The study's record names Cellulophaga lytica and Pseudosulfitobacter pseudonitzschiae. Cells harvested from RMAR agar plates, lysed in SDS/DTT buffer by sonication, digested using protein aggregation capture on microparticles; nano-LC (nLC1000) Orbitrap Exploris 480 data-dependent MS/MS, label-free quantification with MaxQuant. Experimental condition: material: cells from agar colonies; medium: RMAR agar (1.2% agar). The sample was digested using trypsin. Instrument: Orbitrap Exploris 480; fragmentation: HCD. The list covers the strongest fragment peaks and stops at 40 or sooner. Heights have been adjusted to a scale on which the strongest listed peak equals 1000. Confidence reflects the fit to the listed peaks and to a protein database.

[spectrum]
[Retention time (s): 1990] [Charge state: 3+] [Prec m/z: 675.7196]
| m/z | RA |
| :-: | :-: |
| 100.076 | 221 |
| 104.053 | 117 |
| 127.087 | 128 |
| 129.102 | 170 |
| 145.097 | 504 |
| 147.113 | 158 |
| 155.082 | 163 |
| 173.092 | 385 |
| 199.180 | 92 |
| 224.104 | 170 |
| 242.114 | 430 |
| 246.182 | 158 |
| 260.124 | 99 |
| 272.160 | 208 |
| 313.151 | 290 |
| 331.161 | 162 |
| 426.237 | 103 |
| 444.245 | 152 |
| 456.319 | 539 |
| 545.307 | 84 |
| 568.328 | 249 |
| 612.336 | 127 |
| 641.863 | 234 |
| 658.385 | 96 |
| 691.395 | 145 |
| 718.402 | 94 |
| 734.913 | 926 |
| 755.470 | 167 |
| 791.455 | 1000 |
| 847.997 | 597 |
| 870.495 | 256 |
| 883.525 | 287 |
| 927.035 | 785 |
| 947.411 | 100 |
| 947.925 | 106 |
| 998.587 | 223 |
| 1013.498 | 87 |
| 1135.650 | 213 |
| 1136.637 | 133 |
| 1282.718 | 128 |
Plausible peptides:
1. ATSALISVFHKDGLEPLVK 99%
Modified residues: none | Error: +3.1 ppm | Matched intensity: 82% | Backbone bonds with an ion: 14 of 18 | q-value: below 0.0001 | Species: Cellulophaga lytica | Residues the ladder does not order: A1-T2, G13-E15, P16-L17
Interpreted peaks:
y1+	147.113
y2+	246.182
y4+	456.319
y7+	755.470
y8+	870.495
y9+	998.587
y10+	1135.650
y10++	568.328
y11+	1282.718
y11++	641.863
y12++	691.395
y13++	734.913
y14++	791.455
y15++	847.997
y17++	927.035
b2+	173.092
b3+	260.124
b4+	331.161
b5+	444.245
y1-H2O+	129.102
b2-H2O+	155.082
b3-H2O+	242.114
b4-H2O+	313.151
b5-H2O+	426.237
a2+	145.097
int. SAL	272.160